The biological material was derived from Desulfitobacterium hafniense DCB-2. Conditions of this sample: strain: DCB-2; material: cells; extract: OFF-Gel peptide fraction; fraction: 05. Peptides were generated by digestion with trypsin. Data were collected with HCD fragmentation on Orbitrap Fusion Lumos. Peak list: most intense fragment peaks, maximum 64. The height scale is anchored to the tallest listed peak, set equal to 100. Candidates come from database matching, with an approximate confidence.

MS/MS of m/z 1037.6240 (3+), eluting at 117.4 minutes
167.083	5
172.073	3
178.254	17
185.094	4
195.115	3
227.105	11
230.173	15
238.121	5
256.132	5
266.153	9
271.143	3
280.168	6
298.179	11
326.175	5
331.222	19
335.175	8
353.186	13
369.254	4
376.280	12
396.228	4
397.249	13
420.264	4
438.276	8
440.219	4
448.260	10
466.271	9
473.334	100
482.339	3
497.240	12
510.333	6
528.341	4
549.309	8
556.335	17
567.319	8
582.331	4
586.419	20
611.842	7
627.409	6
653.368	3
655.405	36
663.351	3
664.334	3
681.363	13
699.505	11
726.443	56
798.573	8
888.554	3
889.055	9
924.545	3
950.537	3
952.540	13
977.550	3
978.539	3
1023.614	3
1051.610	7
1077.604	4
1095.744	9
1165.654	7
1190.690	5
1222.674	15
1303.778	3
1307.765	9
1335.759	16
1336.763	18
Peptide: (tmt)-TPGAVAPEVNGLPPASITNPSLVIIPK(tmt) (0.99)
Elemental formula: C137[13C]8H242N32[15N]2O40
Theoretical neutral mass: 3109.8157 Da
Share of listed intensity explained: 82%
Backbone bonds with an ion: 15 of 26
Species: Desulfitobacterium hafniense
Order taken from the database: P2-A4, P7-E8, P13-N19, P20-L22
Assignments: 376.280 (y1), 473.334 (y2), 586.419 (y3), 699.505 (y4), 798.573 (y5), 1095.744 (y8), 888.554 (y15(2+)), 331.222 (b1), 556.335 (b4), 655.405 (b5), 726.443 (b6), 952.540 (b8), 1051.610 (b9), 1165.654 (b10), 1222.674 (b11), 1335.759 (b12), 528.341 (a4), 627.409 (a5), 924.545 (a8), 1023.614 (a9), 1307.765 (a12), 167.083 (internal-PS-H2O), 172.073 (internal-NG), 185.094 (internal-PS), 195.115 (internal-PP), 227.105 (internal-PE), 238.121 (internal-PAS-H2O), 256.132 (internal-PAS), 266.153 (internal-PPA), 271.143 (internal-VNG), 280.168 (internal-PSL-H2O), 298.179 (internal-PSL), 326.175 (internal-PEV), 353.186 (internal-PPAS), 396.228 (internal-PGAVA), 397.249 (internal-PSLV), 440.219 (internal-PEVN), 466.271 (internal-PPASI), 497.240 (internal-PEVNG), 510.333 (internal-PSLVI), 567.319 (internal-PPASIT), 230.173 (whole tag), 1336.763 (b12+i)